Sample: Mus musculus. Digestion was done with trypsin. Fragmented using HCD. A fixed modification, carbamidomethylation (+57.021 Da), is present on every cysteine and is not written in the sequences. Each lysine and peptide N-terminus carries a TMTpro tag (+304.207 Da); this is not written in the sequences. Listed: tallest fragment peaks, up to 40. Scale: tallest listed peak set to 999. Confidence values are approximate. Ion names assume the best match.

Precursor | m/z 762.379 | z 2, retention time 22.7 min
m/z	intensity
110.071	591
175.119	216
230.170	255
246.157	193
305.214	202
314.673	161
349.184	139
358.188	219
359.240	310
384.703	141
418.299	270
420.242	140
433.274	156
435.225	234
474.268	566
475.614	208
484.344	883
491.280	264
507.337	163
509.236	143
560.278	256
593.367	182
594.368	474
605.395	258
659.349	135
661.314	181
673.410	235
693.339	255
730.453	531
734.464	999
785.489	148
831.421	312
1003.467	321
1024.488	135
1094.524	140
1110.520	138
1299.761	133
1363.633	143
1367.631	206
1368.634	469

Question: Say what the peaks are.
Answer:
| m/z | ion |
|---|---|
| 359.240 | y3 +RLA |
| 474.268 | y4 +D |
| 831.421 | y7 +IED |
| 1003.467 | y9 +GD |
| 693.339 | b4 |
| 661.314 | b9 2+ |
| 305.214 | cleaved tag |

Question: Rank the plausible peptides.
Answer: TDGDIEDDRLA (99%)